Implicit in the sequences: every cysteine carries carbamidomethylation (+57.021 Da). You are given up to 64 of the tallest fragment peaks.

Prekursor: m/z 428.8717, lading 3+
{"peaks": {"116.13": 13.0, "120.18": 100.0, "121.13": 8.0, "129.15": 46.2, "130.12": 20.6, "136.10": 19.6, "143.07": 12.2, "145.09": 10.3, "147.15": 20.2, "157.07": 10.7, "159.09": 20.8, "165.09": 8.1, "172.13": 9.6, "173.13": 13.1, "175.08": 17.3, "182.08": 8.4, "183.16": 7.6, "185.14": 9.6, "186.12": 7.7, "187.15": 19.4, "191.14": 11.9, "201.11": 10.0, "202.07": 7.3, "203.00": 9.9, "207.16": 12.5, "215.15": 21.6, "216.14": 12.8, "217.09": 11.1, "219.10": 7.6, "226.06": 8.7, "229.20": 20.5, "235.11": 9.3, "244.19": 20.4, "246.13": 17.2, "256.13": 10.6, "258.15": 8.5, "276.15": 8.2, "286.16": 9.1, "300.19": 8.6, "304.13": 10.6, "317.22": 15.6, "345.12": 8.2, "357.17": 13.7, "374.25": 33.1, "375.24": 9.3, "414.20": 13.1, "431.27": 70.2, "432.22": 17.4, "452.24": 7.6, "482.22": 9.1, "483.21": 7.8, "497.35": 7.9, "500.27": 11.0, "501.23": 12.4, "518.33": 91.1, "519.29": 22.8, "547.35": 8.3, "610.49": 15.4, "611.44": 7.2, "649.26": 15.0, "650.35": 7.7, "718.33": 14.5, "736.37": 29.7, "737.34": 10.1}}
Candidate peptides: {"GAFSSVSMSGGAGR[Methyl]": "moderate, 80%"}
Measured neutral mass: 1283.593 Da
Peak annotations: 120.18 (immonium F), 129.15 (b2), 172.13 (y1-NH3), 229.20 (y2-NH3), 246.13 (y2), 258.15 (b3-H2O), 276.15 (b3), 300.19 (y3-NH3), 317.22 (y3), 357.17 (y4-NH3), 374.25 (y4), 375.24 (y4 isotope), 414.20 (y5-NH3), 431.27 (y5), 500.27 (y6-H2O), 501.23 (y6-NH3), 518.33 (y6), 519.29 (y6 isotope), 649.26 (y7), 650.35 (y7 isotope), 736.37 (y8), 737.34 (y8 isotope)

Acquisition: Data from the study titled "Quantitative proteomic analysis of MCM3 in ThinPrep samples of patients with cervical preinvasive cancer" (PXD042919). This sample is of Homo sapiens origin. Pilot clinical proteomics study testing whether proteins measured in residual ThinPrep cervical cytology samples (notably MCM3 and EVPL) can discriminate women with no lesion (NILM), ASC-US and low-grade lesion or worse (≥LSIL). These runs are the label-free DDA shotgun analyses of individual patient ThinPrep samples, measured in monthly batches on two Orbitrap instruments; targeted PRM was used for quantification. Cleaved with trypsin. Expect fragment mass errors of up to 0.5 m/z.